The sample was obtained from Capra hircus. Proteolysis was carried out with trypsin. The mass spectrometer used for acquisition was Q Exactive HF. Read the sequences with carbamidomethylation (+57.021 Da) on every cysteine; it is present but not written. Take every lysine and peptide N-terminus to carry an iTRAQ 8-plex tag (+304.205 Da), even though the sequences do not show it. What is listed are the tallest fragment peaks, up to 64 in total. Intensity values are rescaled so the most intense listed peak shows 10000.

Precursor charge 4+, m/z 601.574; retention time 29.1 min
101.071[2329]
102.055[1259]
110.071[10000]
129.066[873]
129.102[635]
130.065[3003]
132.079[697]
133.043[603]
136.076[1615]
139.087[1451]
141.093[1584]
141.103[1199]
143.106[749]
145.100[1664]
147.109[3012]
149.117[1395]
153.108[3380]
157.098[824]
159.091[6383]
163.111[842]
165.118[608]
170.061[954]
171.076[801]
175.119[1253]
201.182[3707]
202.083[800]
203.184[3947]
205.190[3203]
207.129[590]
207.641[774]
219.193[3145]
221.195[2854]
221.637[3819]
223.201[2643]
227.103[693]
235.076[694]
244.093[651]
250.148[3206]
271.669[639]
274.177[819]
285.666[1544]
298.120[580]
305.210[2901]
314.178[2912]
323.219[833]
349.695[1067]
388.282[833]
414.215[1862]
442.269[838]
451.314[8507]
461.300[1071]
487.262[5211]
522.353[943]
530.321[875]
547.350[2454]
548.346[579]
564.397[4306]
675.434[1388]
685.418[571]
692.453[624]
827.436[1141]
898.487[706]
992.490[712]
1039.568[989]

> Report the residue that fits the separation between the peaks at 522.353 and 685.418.
Difference 163.065, in line with tyrosine (Y) (residue mass 163.063).

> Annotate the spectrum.
mz,ion
451.31,y1 +K
522.35,y2 +A
685.42,y3 +Y
1039.57,y6 +PEQ
442.27,b1 +H
221.64,b1++
250.15,b2++ +G
285.67,b3++ +A
314.18,b4++ +G
349.70,b5++ +A
827.44,b6 +E
414.22,b6++
101.07,imm. Q
102.06,imm. E
110.07,imm. H
136.08,imm. Y
305.21,cleaved tag

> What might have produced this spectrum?
1) HGAGAEISTVHPEQYAK (confidence 99%)

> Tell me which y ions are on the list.
y1, y2, y3 and y6.

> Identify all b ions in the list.
b1, b2, b3, b4, b5 and b6.

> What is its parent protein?
Phosphatidylinositol 5-phosphate 4-kinase type-2 gamma (A0A8C2RJS6), residues 394 to 410 (not unique: other genes encoding it, 2).

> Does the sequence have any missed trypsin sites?
None.